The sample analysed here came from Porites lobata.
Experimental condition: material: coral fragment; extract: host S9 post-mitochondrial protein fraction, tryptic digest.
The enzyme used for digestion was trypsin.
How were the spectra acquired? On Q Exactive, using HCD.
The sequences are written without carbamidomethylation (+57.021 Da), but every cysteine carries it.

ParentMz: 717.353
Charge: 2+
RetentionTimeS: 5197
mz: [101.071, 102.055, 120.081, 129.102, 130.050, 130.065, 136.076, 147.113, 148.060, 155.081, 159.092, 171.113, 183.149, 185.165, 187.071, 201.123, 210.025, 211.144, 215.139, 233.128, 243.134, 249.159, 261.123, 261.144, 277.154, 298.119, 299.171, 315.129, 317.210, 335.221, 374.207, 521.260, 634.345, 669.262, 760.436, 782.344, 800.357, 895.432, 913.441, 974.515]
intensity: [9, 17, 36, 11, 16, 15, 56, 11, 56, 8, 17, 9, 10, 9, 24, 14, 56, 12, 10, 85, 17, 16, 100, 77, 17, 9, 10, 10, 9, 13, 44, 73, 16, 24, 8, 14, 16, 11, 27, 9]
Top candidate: EWGEQGLLPYLE (very likely, 90%)
Modified residues: none; Elemental formula: C67H96N14O21; Theoretical neutral mass: 1432.6874 Da; Intensity explained: 79%; Bonds covered: 4 of 11; Protein: Aldehyde dehydrogenase domain-containing protein (PLOB_00020019, A0ABN8RKQ5); Termini: one end was not made by the enzyme; Stretches of unproven order: E1-L7, P9-Y10
Fragment annotation: 148.060 = y1; 261.144 = y2; 521.260 = y4; 634.345 = y5; 800.357 = b7; 913.441 = b8; 130.050 = y1-H2O; 243.134 = y2-H2O; 298.119 = b2-H2O; 669.262 = b6-H2O; 782.344 = b7-H2O; 895.432 = b8-H2O; 102.055 = a1; 171.113 = int GL; 183.149 = int LP-CO; 187.071 = int GE; 211.144 = int LP; 233.128 = int PY-CO; 249.159 = int YL-CO; 261.123 = int PY; 277.154 = int YL; 299.171 = int QGL; 315.129 = int GEQ; 374.207 = int LPY; 101.071 = imm. Q; 136.076 = imm. Y; 159.092 = imm. W